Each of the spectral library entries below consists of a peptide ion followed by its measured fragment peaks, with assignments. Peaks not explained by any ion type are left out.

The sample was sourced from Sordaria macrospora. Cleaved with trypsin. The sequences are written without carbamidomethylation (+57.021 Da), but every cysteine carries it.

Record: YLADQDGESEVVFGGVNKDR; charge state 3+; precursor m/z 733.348
- 175.119|13 (y(1))
- 187.071|8 (internal-AD)
- 217.081|4 (internal-ES)
- 244.094|8 (internal-DQ)
- 249.159|100 (a(2))
- 277.154|42 (b(2))
- 290.145|3 (y(2))
- 302.099|2 (internal-DGE)
- 315.129|2 (internal-ADQ)
- 316.151|3 (internal-SEV)
- 348.190|4 (b(3))
- 359.120|2 (internal-DQD)
- 418.241|2 (y(3))
- 430.156|3 (internal-ADQD)
- 463.217|2 (b(4))
- 532.285|8 (y(4))
- 688.375|11 (y(6))
- 745.397|52 (y(7))
- 892.466|87 (y(8))
- 991.529|57 (y(9))
- 1090.606|22 (y(10))
- 1219.628|8 (y(11))
- 1306.673|12 (y(12))
- 1492.671|3 (b(14)-H2O)
- 1718.784|7 (y(16)-NH3)
Estimated probability: 0.99

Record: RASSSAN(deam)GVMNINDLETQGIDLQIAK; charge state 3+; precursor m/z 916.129
- 200.139|9 (y(2)-H2O)
- 218.149|24 (y(2))
- 246.090|16 (internal-MN)
- 331.233|21 (y(3))
- 343.161|18 (internal-IND)
- 357.176|9 (internal-DLQ)
- 457.203|12 (internal-NIND)
- 459.291|18 (y(4))
- 560.279|27 (b(6))
- 572.378|27 (y(5))
- 675.308|51 (b(7))
- 687.403|45 (y(6))
- 732.325|27 (b(8))
- 800.495|11 (y(7))
- 803.398|19 (a(9))
- 831.393|91 (b(9))
- 857.509|100 (y(8))
- 962.432|75 (b(10))
- 967.544|9 (y(9)-H2O)
- 968.540|25 (y(9)-NH3)
- 985.567|14 (y(9))
- 1076.484|69 (b(11))
- 1086.615|74 (y(10))
- 1161.571|18 (a(12))
- 1189.560|70 (b(12))
- 1197.636|17 (y(11)-H2O)
- 1215.656|50 (y(11))
- 1303.605|10 (b(13))
- 1401.598|28 (b(14)-NH3)
- 1418.630|64 (b(14))
- 1531.704|9 (b(15))
- 1557.802|30 (y(14))
- 1660.743|14 (b(16))
- 1946.863|12 (b(19))
Estimated probability: 0.99

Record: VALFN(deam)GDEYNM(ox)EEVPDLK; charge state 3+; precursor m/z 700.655
- 147.113|11 (y(1))
- 171.113|38 (b(2))
- 213.087|17 (internal-PD)
- 233.165|14 (internal-LF-CO)
- 242.186|4 (y(2)-H2O)
- 260.197|47 (y(2))
- 261.162|4 (internal-LF)
- 262.087|3 (internal-NM(ox))
- 277.086|4 (internal-M(ox)E)
- 284.196|24 (b(3))
- 288.082|7 (internal-N(deam)GD)
- 326.171|10 (internal-EVP)
- 375.222|5 (y(3))
- 406.127|3 (internal-M(ox)EE)
- 435.150|7 (internal-FN(deam)GD)
- 454.265|5 (y(4)-H2O)
- 472.276|100 (y(4))
- 520.171|3 (internal-NM(ox)EE)
- 571.345|24 (y(5))
- 682.379|5 (y(6)-H2O)
- 811.421|6 (y(7)-H2O)
- 829.428|23 (y(7))
- 847.388|5 (b(8))
- 976.465|9 (y(8))
- 1010.448|3 (b(9))
- 1090.506|6 (y(9))
Estimated probability: 0.90

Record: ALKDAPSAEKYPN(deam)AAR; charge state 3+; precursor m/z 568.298
- 136.076|9 (Imm-Y)
- 157.134|25 (a(2))
- 159.076|3 (internal-SA)
- 175.119|9 (y(1))
- 185.129|5 (b(2))
- 242.185|3 (internal-LK)
- 265.140|11 (y(5)^2+)
- 315.166|4 (internal-KDA)
- 317.194|31 (y(3))
- 385.171|7 (internal-PSAE)
- 415.193|3 (y(4)-NH3)
- 428.253|6 (b(4))
- 432.221|30 (y(4))
- 499.291|8 (b(5))
- 513.266|6 (internal-PSAEK)
- 529.273|100 (y(5))
- 692.337|25 (y(6))
- 695.834|12 (y(13)^2+)
- 754.414|4 (b(8))
- 820.431|14 (y(7))
- 883.456|13 (b(9))
- 949.473|6 (y(8))
- 1011.543|5 (b(10))
- 1107.540|4 (y(10))
- 1204.603|31 (y(11))
- 1275.630|17 (y(12))
- 1518.757|29 (y(14))
Estimated probability: 0.99

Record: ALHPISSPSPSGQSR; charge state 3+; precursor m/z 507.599
- 110.072|24 (Imm-H)
- 157.097|9 (internal-SP-CO)
- 175.119|9 (y(1))
- 183.150|7 (internal-PI-CO)
- 185.091|8 (internal-SP)
- 211.144|3 (internal-PI)
- 304.177|7 (b(3)-H2O)
- 322.187|26 (b(3))
- 447.231|13 (y(4))
- 532.324|4 (b(5))
- 534.261|43 (y(5))
- 601.341|3 (b(6)-H2O)
- 613.305|6 (y(6)-H2O)
- 631.316|100 (y(6))
- 678.392|2 (a(7))
- 688.378|25 (b(7)-H2O)
- 706.391|22 (b(7))
- 718.349|9 (y(7))
- 890.473|3 (b(9))
Estimated probability: 0.99